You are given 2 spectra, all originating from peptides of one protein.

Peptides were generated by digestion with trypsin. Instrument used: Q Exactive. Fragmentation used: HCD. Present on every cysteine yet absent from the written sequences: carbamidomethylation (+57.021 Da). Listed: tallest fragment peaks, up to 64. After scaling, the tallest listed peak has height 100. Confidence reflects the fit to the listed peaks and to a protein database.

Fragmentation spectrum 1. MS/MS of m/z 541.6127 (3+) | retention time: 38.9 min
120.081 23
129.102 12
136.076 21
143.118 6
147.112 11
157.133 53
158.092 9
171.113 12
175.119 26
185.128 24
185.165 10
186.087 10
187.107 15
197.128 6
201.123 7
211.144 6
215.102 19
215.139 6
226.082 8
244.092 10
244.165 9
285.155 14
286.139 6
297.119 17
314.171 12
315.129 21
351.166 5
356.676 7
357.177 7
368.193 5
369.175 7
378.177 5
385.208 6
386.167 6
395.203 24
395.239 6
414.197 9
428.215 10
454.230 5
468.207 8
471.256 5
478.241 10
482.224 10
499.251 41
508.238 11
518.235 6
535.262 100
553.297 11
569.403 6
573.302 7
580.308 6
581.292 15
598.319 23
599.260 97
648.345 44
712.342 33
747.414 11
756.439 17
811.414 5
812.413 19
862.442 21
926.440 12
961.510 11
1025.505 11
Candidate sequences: {"AIENAVVN[Deamidated]VLGM[Oxidation]GYR": "99%"}
Assigned peaks:
  136.076 immonium Y
  143.118 internal-AV-CO
  157.133 a2
  158.092 y1-NH3
  171.113 internal-AV
  175.119 y1
  185.128 b2
  186.087 internal-NA
  187.107 internal-VN[Deamidated]-CO
  215.102 internal-VN[Deamidated]
  226.082 internal-EN-H2O
  244.092 internal-EN
  285.155 internal-NAV
  297.119 internal-ENA-H2O
  314.171 b3
  315.129 internal-ENA
  356.676 y6^2+
  357.177 internal-IEN
  378.177 y3-NH3
  385.208 internal-AVVN[Deamidated]
  395.203 y3
  414.197 internal-ENAV
  428.215 b4
  471.256 a5
  478.241 y4-CH4SO
  482.224 b5-NH3
  499.251 b5
  535.262 y5-CH4SO
  580.308 b6-H2O
  581.292 b6-NH3
  598.319 b6
  599.260 y5
  648.345 y6-CH4SO
  712.342 y6
  747.414 y7-CH4SO
  811.414 y7
  812.413 b8
  862.442 y8-CH4SO
  926.440 y8
  961.510 y9-CH4SO
  1025.505 y9

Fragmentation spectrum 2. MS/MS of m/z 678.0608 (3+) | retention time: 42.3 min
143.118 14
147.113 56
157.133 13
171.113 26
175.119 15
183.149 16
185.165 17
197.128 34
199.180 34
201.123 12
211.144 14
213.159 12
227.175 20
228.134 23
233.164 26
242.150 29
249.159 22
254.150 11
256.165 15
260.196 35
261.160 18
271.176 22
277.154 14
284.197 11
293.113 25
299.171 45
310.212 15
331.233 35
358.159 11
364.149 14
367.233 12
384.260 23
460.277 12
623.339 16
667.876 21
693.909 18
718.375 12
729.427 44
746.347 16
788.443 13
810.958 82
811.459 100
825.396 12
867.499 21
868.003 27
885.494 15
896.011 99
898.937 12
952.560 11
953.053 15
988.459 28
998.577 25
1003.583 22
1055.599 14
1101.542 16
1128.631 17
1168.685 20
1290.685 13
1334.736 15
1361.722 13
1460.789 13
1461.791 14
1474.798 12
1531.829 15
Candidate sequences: {"GALGLYANLRPAVIYQ[Deamidated]ALK": "99%"}
Assigned peaks:
  147.113 y1
  242.150 b3
  260.196 y2
  271.176 a4
  284.197 internal-LGL
  299.171 b4
  331.233 y3
  364.149 internal-YQ[Deamidated]A
  460.277 y4
  623.339 y5
  693.909 y12^2+
  729.427 y13^2+
  810.958 y14^2+
  811.459 y14^2+ M+1
  867.499 y15^2+
  868.003 y15^2+ M+1
  896.011 y16^2+
  952.560 y17^2+
  1003.583 y9

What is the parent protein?
3-isopropylmalate dehydrogenase (leuB, A3DHI2, Acetivibrio thermocellus).

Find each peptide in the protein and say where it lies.
GALGLYANLRPAVIYQALK (98-116), AIENAVVNVLGMGYR (319-333).

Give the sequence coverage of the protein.
The sequence coverage is 34 of 362 residues, equal to 9%.